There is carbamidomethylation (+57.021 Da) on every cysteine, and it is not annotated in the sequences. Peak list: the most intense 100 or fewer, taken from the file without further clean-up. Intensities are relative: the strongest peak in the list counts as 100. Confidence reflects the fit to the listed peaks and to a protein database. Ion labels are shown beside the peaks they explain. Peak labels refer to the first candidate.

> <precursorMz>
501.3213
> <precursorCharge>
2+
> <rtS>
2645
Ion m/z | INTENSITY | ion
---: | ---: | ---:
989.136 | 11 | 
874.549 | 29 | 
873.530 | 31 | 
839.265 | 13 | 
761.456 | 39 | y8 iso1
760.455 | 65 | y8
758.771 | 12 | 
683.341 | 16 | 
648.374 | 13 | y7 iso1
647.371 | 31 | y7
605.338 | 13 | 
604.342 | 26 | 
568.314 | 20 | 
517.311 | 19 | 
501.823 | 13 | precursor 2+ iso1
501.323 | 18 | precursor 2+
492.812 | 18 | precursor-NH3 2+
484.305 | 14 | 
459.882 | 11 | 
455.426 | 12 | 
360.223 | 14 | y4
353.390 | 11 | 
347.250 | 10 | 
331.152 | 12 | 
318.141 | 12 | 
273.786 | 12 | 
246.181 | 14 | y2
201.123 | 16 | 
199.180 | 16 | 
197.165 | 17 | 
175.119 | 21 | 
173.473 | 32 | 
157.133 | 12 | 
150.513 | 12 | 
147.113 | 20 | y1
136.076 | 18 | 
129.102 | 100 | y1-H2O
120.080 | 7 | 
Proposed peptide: KLLSSLGGVK, secure, 99%
Mods: none; Molecular formula: C45H84N12O13; Theoretical neutral mass: 1000.6281 Da; Explained intensity: 44%; Backbone bonds with an ion: 5 of 9; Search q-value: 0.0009; From protein: Stalled ribosome sensor GCN1 (Gcn1, E9PVA8); Protein's organism: Mus musculus; Measured neutral mass: 1000.628 Da; Order taken from the database: K1-L2, S4-L6

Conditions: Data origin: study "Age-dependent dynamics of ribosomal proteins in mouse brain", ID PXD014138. The sample was taken from Mus musculus. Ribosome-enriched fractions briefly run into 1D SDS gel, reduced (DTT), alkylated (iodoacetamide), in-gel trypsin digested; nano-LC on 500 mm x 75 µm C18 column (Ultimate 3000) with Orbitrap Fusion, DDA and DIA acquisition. The sample: strain: CD-1 IGS. Peptides were produced with trypsin as the protease. Spectra from Orbitrap Fusion.